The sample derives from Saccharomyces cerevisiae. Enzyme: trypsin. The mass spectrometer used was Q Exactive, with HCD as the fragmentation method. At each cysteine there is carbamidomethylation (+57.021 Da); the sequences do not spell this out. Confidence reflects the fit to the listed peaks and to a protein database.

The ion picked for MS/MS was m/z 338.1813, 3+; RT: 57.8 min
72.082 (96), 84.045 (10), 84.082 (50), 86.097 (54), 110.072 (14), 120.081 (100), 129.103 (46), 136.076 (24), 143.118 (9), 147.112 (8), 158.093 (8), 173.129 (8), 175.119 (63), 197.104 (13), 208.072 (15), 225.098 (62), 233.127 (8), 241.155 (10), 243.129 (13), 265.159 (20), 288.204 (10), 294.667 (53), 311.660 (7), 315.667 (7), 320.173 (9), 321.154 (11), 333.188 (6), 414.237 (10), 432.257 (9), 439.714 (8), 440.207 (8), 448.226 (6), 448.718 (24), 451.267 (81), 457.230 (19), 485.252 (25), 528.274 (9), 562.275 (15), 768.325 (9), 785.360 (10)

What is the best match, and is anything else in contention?
VKGENFYR (0.90)

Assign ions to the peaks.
{"F immonium": 120.08, "V immonium": 72.08, "y1": 175.12, "K-NH3 immonium": 84.08, "y3": 485.25, "y7-NH3²⁺": 448.72, "Y immonium": 136.08, "y7²⁺": 457.23, "y3²⁺": 243.13, "y2-NH3": 321.15, "E-H2O immonium": 84.05, "y6": 785.36, "b4": 414.24, "y2-H2O": 320.17, "b5": 528.27, "y6-NH3": 768.33, "y1-NH3": 158.09, "y7-H2O²⁺": 448.23}

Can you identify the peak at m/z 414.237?
Ion b4 is the peak at m/z 414.237: the first 4 residues (VKGE), charge 1+.

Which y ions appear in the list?
y1, y3, y6 and y7.

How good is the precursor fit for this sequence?
Theoretical m/z 338.1785; mass error +8.2 ppm.

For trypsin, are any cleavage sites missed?
Missed after K2; count 1.